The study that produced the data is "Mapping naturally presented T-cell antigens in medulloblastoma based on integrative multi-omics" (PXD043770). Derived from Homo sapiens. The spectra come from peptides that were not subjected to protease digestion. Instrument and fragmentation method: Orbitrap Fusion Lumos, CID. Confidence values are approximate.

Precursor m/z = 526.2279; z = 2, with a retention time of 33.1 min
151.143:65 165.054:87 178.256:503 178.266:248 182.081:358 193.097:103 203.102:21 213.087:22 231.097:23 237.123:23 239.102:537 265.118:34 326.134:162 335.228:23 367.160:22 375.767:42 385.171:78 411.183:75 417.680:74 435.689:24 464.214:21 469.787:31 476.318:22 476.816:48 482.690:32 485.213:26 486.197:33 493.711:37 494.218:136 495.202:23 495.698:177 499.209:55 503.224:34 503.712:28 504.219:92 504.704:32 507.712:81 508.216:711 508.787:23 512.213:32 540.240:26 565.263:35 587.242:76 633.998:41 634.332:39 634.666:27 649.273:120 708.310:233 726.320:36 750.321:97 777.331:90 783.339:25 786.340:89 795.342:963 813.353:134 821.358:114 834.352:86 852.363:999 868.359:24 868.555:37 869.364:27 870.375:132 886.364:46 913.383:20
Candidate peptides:
1. ETATHWSGY (confidence 99%)
Modifications: none | Molecular formula: C47H62N12O16 | Precursor error: +0.5 ppm | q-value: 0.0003 | Neutral mass: 1050.441 Da | Order not shown by the fragments: E1-T2
Marked peaks: 182.081 = y1, 203.102 = a2, 213.087 = b2-H2O, 231.097 = b2, 239.102 = y2, 326.134 = y3, 385.171 = b4-H2O, 411.183 = y7++, 435.689 = b8++, 512.213 = y4, 540.240 = b5, 649.273 = y5, 708.310 = b6-H2O, 726.320 = b6, 750.321 = y6, 795.342 = b7-H2O, 813.353 = b7, 821.358 = y7, 852.363 = b8-H2O, 870.375 = b8